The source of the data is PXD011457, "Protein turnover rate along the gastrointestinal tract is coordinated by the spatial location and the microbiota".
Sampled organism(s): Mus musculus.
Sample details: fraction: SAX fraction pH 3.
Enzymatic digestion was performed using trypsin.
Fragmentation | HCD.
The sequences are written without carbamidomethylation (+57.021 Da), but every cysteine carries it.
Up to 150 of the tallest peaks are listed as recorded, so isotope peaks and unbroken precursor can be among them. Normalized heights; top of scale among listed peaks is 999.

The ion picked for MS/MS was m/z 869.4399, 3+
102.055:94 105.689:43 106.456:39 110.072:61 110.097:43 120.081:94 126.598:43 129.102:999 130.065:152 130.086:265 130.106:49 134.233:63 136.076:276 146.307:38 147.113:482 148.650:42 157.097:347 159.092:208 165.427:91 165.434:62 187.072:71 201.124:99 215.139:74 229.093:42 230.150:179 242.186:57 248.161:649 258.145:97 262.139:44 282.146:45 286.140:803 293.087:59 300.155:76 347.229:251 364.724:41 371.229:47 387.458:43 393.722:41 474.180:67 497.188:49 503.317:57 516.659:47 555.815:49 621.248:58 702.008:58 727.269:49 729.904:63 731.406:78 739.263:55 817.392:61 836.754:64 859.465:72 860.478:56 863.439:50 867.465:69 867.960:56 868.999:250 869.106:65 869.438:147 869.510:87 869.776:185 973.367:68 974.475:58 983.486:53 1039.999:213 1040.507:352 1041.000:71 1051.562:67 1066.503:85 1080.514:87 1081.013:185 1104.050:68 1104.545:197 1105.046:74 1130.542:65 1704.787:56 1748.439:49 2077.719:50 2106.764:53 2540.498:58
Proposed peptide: VGELKDDDFERISELGAGNGGVVTK as its M+1 isotope (0.90)
PTMs: none
Molecular formula: C111H181N31O41
Monoisotopic mass: 2604.3031 Da
Share of listed intensity explained: 70%
Bonds covered: 13 of 24
Source protein: Dual specificity mitogen-activated protein kinase kinase 2 (Map2k2, Q63932)
Order taken from the database: V1-G2, F9-E14, G16-A17, G18-G20
Assignments: 129.10 = a2 | 286.14 = b3 | 248.16 = y2 | 147.11 = y1 | 1040.51 = y20++ isotope | 157.10 = b2 | 130.09 = y1-NH3 | 347.23 = y3 | 1040.00 = y20++ | 1104.55 = y21++ isotope | 869.78 = precursor+++ 2nd isotope | 1081.01 = b21++ isotope | 230.15 = y2-H2O | 869.44 = precursor+++ isotope | 201.12 = IS internal | 258.15 = a3 | 120.08 = F immonium | 102.06 = E immonium | 1080.51 = b21++ | 731.41 = y8 | 300.16 = GEL internal | 1105.05 = y21++ 2nd isotope | 215.14 = y4-NH3++ | 859.47 = y10 | 187.07 = GE internal | 1041.00 = y20++ 2nd isotope | 867.47 = y17++ | 1104.05 = y21++ | 474.18 = KDDD internal | 869.11 = precursor+++ | 817.39 = b14++ | 503.32 = y5 | 242.19 = LK internal | 867.96 = y17++ isotope | 863.44 = precursor-NH3+++ | 130.11 = a2 isotope | 371.23 = ELK internal | 282.15 = GEL-H2O internal | 229.09 = GNG internal